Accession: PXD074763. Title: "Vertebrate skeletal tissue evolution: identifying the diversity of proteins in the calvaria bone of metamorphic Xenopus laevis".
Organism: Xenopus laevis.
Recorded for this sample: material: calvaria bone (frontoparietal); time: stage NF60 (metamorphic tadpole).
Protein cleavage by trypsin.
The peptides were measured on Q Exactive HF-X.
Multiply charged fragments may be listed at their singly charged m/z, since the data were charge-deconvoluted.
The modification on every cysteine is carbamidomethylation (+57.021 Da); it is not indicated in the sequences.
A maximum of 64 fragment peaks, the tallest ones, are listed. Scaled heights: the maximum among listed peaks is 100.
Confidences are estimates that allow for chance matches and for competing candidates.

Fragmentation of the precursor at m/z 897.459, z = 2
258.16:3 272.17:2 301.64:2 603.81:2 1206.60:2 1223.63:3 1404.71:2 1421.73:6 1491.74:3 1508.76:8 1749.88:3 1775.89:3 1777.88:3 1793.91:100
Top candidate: WVSPTPVENCPVRPR (prob. 90%)
Modified residues: only the fixed ones | Formula: C79H124N24O22S | Theoretical neutral mass: 1792.9043 Da | Share of listed intensity explained: 93% | Bonds covered: 4 of 14 | Peptide ends: one end was not made by the enzyme
Marked peaks:
ion	m/z
a2	258.16
y2	272.17
y10-NH3++	603.81
y10-NH3	1206.60
y10	1223.63
y12-NH3	1404.71
y12	1421.73
y13-NH3	1491.74
y13	1508.76
p	1793.91